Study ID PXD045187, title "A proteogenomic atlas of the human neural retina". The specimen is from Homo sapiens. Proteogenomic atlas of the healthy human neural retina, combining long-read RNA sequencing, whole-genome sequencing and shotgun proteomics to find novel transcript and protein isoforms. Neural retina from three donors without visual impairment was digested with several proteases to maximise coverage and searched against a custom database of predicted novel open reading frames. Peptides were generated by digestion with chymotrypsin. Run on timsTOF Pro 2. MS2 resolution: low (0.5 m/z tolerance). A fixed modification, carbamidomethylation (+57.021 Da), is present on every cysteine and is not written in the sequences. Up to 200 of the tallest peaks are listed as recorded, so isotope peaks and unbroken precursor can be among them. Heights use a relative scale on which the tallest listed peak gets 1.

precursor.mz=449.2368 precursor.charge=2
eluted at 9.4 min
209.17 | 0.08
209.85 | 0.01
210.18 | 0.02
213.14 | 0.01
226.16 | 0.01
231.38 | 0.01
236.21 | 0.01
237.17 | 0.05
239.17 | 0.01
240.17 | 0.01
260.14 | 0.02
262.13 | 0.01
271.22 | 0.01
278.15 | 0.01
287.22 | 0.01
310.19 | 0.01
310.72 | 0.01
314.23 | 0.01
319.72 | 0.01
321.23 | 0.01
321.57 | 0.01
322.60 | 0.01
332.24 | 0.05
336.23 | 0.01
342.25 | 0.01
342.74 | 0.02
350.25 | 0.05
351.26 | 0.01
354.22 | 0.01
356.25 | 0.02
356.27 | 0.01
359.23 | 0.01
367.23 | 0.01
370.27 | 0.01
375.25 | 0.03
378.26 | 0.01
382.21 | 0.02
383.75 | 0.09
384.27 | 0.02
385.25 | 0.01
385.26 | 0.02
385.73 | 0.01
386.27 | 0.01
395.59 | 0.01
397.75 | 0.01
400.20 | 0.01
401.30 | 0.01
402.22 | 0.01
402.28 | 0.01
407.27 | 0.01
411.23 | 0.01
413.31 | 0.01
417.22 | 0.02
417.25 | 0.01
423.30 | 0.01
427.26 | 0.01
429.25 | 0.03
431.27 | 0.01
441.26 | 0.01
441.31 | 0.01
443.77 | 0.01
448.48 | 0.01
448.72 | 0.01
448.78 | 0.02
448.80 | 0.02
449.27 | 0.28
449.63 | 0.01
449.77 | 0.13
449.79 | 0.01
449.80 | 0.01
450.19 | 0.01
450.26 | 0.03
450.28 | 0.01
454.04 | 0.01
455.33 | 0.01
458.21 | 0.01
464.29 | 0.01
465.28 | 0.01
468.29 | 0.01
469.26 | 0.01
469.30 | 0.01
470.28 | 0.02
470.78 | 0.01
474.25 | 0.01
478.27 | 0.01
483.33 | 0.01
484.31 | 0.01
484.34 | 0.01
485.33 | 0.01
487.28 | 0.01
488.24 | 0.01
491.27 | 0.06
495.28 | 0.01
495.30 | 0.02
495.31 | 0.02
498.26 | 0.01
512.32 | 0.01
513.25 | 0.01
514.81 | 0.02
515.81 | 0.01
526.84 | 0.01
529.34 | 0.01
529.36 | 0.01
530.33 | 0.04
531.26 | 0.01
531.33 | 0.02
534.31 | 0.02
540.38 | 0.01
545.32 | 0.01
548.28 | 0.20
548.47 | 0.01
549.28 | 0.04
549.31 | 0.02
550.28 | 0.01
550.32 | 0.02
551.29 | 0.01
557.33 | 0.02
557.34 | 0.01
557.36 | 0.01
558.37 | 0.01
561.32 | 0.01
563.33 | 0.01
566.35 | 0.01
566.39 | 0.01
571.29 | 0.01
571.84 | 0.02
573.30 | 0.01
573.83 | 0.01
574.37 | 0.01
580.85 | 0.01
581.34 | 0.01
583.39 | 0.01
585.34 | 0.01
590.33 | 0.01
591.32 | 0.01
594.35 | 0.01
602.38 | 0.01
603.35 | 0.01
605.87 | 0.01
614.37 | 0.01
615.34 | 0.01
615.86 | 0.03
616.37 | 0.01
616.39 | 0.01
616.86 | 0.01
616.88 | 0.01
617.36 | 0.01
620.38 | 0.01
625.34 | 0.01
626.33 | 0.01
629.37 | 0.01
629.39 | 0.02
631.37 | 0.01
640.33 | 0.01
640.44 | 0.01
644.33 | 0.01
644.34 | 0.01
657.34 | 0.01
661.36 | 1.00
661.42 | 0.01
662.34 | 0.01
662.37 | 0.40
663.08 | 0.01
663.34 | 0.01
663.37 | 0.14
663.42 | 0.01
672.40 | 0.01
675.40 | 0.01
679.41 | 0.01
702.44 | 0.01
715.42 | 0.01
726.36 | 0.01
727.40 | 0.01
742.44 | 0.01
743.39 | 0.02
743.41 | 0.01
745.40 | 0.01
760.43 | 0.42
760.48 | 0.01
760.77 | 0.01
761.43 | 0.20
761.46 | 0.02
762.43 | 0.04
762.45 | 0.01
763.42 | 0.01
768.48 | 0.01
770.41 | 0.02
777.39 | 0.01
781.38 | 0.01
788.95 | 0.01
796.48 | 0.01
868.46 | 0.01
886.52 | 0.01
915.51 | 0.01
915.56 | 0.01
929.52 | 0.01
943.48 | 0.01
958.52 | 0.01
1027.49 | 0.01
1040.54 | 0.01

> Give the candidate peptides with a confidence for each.
HVLGGRQM (near certain)

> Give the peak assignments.
ion	m/z
y4	491.27
y5 +G	548.28
y6 +L	661.36
y7 +V	760.43
b2 +HV	237.17
b3 +L	350.25
y3-NH3	417.22
y5-H2O	530.33
b3-H2O	332.24
a2	209.17
b3 iso1	351.26
y5-H2O iso1	531.26

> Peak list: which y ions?
y4, y5, y6 and y7.

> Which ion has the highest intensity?
That peak, m/z 661.36, is y6: the last 6 residues (LGGRQM), charge 1+.